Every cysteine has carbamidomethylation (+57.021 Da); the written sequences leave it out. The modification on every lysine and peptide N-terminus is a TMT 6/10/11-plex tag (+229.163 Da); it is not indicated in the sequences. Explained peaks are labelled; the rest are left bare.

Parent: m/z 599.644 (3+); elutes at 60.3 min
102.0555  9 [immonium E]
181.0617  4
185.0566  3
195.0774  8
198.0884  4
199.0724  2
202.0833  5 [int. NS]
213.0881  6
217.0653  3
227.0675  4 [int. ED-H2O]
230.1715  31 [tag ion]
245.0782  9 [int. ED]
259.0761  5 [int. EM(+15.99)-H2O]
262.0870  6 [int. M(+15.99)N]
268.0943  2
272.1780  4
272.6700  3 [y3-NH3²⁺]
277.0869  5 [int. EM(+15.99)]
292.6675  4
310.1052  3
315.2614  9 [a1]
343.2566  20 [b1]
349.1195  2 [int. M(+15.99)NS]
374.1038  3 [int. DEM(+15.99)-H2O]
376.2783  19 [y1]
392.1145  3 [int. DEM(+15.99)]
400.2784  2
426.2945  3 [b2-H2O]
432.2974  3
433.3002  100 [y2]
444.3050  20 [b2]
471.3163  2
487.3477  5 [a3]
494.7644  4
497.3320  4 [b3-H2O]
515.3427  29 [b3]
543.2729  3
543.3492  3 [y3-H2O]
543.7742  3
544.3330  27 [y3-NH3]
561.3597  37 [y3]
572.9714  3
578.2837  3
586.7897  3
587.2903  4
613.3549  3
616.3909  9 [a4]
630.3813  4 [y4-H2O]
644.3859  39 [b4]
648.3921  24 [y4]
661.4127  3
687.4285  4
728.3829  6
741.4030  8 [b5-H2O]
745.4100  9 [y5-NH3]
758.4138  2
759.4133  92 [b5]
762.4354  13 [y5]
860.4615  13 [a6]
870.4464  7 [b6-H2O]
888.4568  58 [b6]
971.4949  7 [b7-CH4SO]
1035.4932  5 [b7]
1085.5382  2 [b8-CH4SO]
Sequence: ITAEDEM(+15.99)NSQGK, 99%
Chemical formula: C68[13C]8H127N17[15N]2O28S
Calculated mass: 1795.9028 Da
Intensity explained: 88%
Backbone bonds with an ion: 11 of 11
Source protein: Methyl-accepting chemotaxis sensory transducer (Dhaf_4040, B8FT34)
Residues: 61-72
Neutral mass: 1795.910 Da
Order not shown by the fragments: none

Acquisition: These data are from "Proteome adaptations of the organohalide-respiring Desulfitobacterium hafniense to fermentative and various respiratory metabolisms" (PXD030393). Sample organism: Desulfitobacterium hafniense DCB-2. The sample: strain: DCB-2; material: cells; extract: OFF-Gel peptide fraction; fraction: 01. The digestion used trypsin. Which instrument and fragmentation? Orbitrap Fusion Lumos and HCD.